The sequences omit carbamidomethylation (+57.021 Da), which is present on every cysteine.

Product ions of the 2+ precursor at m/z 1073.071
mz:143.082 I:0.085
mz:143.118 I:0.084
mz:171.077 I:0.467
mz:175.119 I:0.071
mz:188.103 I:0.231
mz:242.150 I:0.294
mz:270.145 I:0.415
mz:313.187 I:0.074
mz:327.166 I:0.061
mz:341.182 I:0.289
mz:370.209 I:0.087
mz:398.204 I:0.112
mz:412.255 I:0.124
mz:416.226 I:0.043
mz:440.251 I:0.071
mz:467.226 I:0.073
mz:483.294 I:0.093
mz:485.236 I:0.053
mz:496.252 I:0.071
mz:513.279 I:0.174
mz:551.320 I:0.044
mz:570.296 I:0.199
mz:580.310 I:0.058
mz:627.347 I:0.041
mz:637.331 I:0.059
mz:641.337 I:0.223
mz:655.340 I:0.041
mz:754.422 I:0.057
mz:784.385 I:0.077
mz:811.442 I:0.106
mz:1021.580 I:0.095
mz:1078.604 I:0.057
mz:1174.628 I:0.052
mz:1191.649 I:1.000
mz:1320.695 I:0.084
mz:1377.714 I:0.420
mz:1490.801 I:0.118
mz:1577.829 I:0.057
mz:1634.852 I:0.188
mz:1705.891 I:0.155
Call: GLP(+15.99)GVAGSLGEP(+15.99)GPLGIAGPP(+15.99)GAR - likely, 70%; or other - long shot, 30%
Observed mass: 2144.127 Da
Peak identities:
143.082 int. P(+15.99)G-28
143.118 a2
171.077 int. P(+15.99)G
175.119 y1
242.150 int. GIA
270.145 int. P(+15.99)GV
313.187 a4
341.182 b4
398.204 int. P(+15.99)GVAG
412.255 a5
416.226 y4
440.251 b5
485.236 int. P(+15.99)GVAGS
496.252 y5-17
513.279 y5
551.320 int. P(+15.99)GPLGI
570.296 y6
627.347 a8
637.331 b8-18
641.337 y7
655.340 b8
754.422 y8
811.442 y9
1021.580 y11
1078.604 y12
1174.628 y13-17
1191.649 y13
1320.695 y14
1377.714 y15
1490.801 y16
1577.829 y17
1634.852 y18
1705.891 y19

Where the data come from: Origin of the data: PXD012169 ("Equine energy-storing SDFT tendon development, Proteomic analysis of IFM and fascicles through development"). Source species: Equus caballus. Sample conditions: material: superficial digital flexor tendon fascicles; time: 0 days (not weight-bearing). Digested with trypsin. Instrument: Q Exactive.